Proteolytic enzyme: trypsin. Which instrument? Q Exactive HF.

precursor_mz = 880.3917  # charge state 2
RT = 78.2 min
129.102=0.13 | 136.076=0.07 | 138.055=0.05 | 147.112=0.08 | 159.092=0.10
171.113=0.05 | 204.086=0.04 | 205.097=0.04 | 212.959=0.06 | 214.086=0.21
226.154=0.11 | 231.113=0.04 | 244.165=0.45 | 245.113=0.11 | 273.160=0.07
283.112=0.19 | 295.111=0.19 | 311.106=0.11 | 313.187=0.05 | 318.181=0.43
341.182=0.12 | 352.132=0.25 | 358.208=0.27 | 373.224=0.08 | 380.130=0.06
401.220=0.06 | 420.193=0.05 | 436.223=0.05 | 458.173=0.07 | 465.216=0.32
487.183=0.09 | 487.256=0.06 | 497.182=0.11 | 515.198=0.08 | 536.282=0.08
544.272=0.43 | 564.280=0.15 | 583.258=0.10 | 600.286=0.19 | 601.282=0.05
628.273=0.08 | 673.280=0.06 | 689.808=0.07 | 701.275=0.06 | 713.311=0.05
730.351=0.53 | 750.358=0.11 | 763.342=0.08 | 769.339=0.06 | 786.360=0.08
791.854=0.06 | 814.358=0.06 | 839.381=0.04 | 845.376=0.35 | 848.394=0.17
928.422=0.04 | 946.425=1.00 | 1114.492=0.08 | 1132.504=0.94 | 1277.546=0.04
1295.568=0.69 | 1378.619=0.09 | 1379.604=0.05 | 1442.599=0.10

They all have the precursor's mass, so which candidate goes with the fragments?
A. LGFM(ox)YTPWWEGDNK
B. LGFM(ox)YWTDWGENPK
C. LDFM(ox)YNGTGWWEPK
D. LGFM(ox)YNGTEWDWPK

Final answer: B, LGFM(ox)YWTDWGENPK. Matches (b and y ions) = 8 for A, 16 for B, 2 for C and 9 for D.

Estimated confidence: 99%
Fragment ions:
- 147.112: y1
- 244.165: y2
- 358.208: y3
- 487.256: y4
- 544.272: y5
- 730.351: y6
- 845.376: y7
- 946.425: y8
- 1132.504: y9
- 1295.568: y10
- 1442.599: y11
- 171.113: b2
- 318.181: b3
- 465.216: b4
- 628.273: b5
- 814.358: b6
- 129.102: y1-18
- 226.154: y2-18
- 341.182: y3-17
- 928.422: y8-18
- 1114.492: y9-18
- 1277.546: y10-18
- 401.220: b4-64
- 564.280: b5-64
- 750.358: b6-64
- 600.286: a5
- 786.360: a6
- 848.394: p-64^2
- 205.097: internal-GF
- 283.112: internal-M(ox)Y-28
- 295.111: internal-FM(ox)
- 311.106: internal-M(ox)Y
- 352.132: internal-GFM(ox)
- 458.173: internal-FM(ox)Y
- 497.182: internal-M(ox)YW
- 515.198: internal-GFM(ox)Y
- 136.076: imm Y
- 159.092: imm W